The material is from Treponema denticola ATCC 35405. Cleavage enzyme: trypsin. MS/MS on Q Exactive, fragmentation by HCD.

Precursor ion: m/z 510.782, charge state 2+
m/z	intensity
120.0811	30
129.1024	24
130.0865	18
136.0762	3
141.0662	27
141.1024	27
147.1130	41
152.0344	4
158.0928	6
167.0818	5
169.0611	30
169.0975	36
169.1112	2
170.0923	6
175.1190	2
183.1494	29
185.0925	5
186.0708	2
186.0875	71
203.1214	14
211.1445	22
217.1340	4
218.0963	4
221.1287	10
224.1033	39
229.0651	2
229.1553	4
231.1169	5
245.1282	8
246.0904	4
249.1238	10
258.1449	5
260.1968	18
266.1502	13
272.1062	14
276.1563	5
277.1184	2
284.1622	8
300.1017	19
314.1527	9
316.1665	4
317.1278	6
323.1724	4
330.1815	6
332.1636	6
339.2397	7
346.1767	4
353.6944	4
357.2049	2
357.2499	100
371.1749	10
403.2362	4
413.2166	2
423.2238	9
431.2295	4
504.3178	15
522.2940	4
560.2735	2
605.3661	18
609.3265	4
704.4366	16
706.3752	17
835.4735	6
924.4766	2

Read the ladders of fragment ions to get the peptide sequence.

Precursor record: m/z 510.782 | charge 2+ | neutral mass 1019.549 Da.

y fragments, read from the C-terminus, starting with one water and one proton (19.018):
y1 147.1130: +128.0952 = K
y2 260.1968: +113.0838 = L/I
y3 357.2499: +97.0531 = P
y4 504.3178: +147.0679 = F
y5 605.3661: +101.0483 = T
y6 704.4366: +99.0705 = V
y7 835.4735: +131.0369 = M
The gap from the last y ion to the whole peptide (MH+) is 185.08, which corresponds to maybe A + N, or G + Q; order not shown

b fragments, read from the N-terminus, starting with one proton (1.007):
b2 186.0875: +185.0802 = maybe A + N, or G + Q; order not shown
b3 317.1278: +131.0403 = M

Together the steps give {185.0802}MVTFPLK, with each open stretch written as its mass. Leu and Ile weigh the same, so both are written L.

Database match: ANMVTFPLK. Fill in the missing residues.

185.0802 Da is AN, whose residues add up to 185.080.
Its calculated mass is 1019.547 Da, and the precursor gives 1019.549.

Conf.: firm, 99%
Fragment matches:
| m/z | ion |
|---|---|
| 147.1130 | y1 +K |
| 260.1968 | y2 +L |
| 357.2499 | y3 +P |
| 504.3178 | y4 +F |
| 605.3661 | y5 +T |
| 704.4366 | y6 +V |
| 835.4735 | y7 +M |
| 186.0875 | b2 +AN |
| 317.1278 | b3 +M |
| 129.1024 | y1-H2O |
| 130.0865 | y1-NH3 |
| 339.2397 | y3-H2O |
| 169.0611 | b2-NH3 |
| 300.1017 | b3-NH3 |
| 158.0928 | a2 |
| 183.1494 | PL-CO internal |
| 203.1214 | MV-CO internal |
| 211.1445 | PL internal |
| 217.1340 | FP-CO internal |
| 218.0963 | NM-CO internal |
| 221.1287 | TF-CO internal |
| 231.1169 | MV internal |
| 245.1282 | FP internal |
| 246.0904 | NM internal |
| 249.1238 | TF internal |
| 314.1527 | MVT-H2O internal |
| 332.1636 | MVT internal |
| 346.1767 | TFP internal |
| 120.0811 | Imm-F |